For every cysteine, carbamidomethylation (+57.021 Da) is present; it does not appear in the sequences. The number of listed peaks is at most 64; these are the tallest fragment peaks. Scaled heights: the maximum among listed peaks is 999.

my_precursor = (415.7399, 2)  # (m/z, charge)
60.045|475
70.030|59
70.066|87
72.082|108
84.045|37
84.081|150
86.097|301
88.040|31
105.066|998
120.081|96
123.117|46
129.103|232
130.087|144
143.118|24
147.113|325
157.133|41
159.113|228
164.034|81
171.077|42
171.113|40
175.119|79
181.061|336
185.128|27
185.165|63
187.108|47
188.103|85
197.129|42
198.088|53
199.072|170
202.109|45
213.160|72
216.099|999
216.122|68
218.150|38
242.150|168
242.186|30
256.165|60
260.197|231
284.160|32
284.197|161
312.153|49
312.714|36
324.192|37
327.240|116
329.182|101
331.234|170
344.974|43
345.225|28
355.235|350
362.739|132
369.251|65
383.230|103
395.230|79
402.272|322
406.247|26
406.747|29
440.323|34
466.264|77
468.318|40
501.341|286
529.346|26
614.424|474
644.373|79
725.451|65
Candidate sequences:
#1 NNTVALAK	moderate, 80%
#2 SVDALAVR	very weak, 15%
Neutral mass: 829.465 Da
Fragment annotation for the first candidate: {"147.113": "y1", "218.150": "y2", "331.234": "y3", "402.272": "y4", "501.341": "y5", "129.103": "y1-H2O", "130.087": "y1-NH3", "72.082": "Imm-V", "84.081": "Imm-K-NH3", "86.097": "Imm-L/I"}

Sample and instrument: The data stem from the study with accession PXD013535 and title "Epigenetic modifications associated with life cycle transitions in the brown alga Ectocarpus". The material is from Ectocarpus siliculosus. The digestion used trypsin. MS/MS on Q Exactive HF-X, fragmentation by HCD.